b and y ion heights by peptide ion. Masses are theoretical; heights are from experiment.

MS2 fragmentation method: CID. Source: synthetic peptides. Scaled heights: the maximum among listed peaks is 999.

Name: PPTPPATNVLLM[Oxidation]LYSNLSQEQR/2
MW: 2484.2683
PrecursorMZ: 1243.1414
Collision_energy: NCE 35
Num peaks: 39
393.213 15 b4
432.220 59 y3
560.279 15 y4
561.303 29 b6
647.311 147 y5
662.351 44 b7
692.830 29 y11 2+
749.372 29 y12 2+
760.395 103 y6
776.394 59 b8
805.914 73 y13 2+
855.448 29 y14 2+
874.438 132 y7
875.462 176 b9
961.470 250 y8
962.993 88 y16 2+
988.546 73 b10
998.512 59 y17 2+
1047.038 191 y18 2+
1095.565 999 y19 2+
1101.630 147 b11
1124.533 235 y9
1146.089 250 y20 2+
1194.615 220 y21 2+
1237.617 29 y10
1248.666 29 b12
1361.750 73 b13
1384.653 220 y11
1497.737 162 y12
1524.813 73 b14
1610.821 206 y13
1611.845 59 b15
1709.889 103 y14
1725.888 44 b16
1823.932 73 y15
1838.972 44 b17
1924.980 59 y16
1926.004 59 b18
1996.017 15 y17

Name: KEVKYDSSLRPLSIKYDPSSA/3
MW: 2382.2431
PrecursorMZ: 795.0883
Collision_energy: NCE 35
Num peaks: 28
324.689 10 b5 2+
357.213 40 b3
361.172 160 y4
476.199 30 y5
485.308 40 b4
603.828 90 b10 2+
639.262 30 y6
648.372 30 b5
667.359 20 y12 2+
708.896 20 b12 2+
752.412 130 b13 2+
763.398 180 b6
767.357 70 y7
808.954 70 b14 2+
810.933 220 y15 2+
850.430 10 b7
868.447 120 y16 2+
873.001 80 b15 2+
937.463 20 b8
949.978 320 y17 2+
954.533 70 b16 2+
967.473 20 y9
1012.047 999 b17 2+
1014.026 210 y18 2+
1060.573 20 b18 2+
1063.560 400 y19 2+
1128.081 180 y20 2+
1177.610 50 y11

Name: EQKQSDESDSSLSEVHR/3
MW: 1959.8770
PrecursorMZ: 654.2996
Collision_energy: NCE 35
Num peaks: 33
258.108 17 b2
312.178 150 y2
314.164 100 y5 2+
370.706 117 y6 2+
411.246 233 y3
414.222 117 y7 2+
457.738 350 y8 2+
514.262 33 b4
515.252 200 y9 2+
524.215 17 b9 2+
540.289 316 y4
558.768 300 y10 2+
567.731 50 b10 2+
601.294 50 b5
611.247 166 b11 2+
623.289 233 y11 2+
627.321 999 y5
680.802 117 y12 2+
716.321 50 b6
724.318 433 y13 2+
740.405 316 y6
775.826 17 b14 2+
788.348 416 y14 2+
825.360 17 b15 2+
827.437 333 y7
845.364 33 b7
852.395 283 y15 2+
893.890 83 b16 2+
914.469 150 y8
932.396 33 b8
1029.496 216 y9
1047.422 33 b9
1116.528 50 y10

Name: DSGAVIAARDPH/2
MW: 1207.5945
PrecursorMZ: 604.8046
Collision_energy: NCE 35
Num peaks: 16
253.130 280 y2
260.088 10 b3
331.125 40 b4
430.193 50 b5
439.746 10 y8 2+
524.258 20 y4
527.270 10 b11 2+
543.277 20 b6
547.291 70 y11 2+
595.295 110 y5
666.332 90 y6
779.416 120 y7
841.453 50 b9
878.484 30 y8
956.480 999 b10
1053.532 30 b11

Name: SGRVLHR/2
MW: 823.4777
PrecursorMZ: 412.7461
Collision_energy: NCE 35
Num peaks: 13
175.119 639 y1
257.161 30 b5 2+
262.669 10 y4 2+
301.162 120 b3
312.178 220 y2
325.690 160 b6 2+
340.719 30 y5 2+
369.230 80 y6 2+
400.230 230 b4
425.262 110 y3
513.314 110 b5
524.330 270 y4
650.373 999 b6

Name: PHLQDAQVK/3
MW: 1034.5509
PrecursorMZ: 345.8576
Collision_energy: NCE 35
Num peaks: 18
147.113 230 y1
174.605 20 b3 2+
223.142 50 y4 2+
235.119 659 b2
238.634 929 b4 2+
246.181 190 y2
280.656 100 y5 2+
296.148 559 b5 2+
331.666 729 b6 2+
374.240 549 y3
395.696 110 b7 2+
401.227 350 y7 2+
445.277 470 y4
469.756 50 y8 2+
476.262 110 b4
560.304 999 y5
591.289 190 b5
662.326 30 b6

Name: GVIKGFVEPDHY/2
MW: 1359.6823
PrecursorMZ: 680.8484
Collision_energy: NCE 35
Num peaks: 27
270.181 50 b3
301.687 20 b6 2+
319.140 200 y2
351.221 20 b7 2+
380.169 10 y6 2+
398.276 80 b4
434.167 30 y3
455.298 90 b5
464.269 10 b9 2+
482.214 70 y8 2+
521.782 10 b10 2+
531.220 559 y4
546.261 340 y9 2+
590.311 839 b11 2+
602.366 380 b6
652.338 40 y11 2+
660.262 180 y5
701.434 210 b7
759.331 160 y6
830.477 470 b8
906.399 160 y7
927.530 20 b9
963.421 999 y8
1042.557 250 b10
1091.516 130 y9
1179.616 40 b11
1204.600 30 y10

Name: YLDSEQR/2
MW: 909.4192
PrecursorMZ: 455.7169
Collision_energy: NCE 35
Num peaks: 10
175.119 10 y1
277.155 300 b2
303.178 60 y2
392.182 80 b3
432.220 30 y3
479.214 10 b4
519.252 110 y4
608.256 20 b5
634.279 999 y5
747.363 50 y6

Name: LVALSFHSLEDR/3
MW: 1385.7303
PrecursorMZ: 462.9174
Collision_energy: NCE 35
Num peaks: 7
213.160 110 b2
284.197 10 b3
452.220 10 y7 2+
495.736 60 y8 2+
552.278 40 y9 2+
587.796 999 y10 2+
637.330 60 y11 2+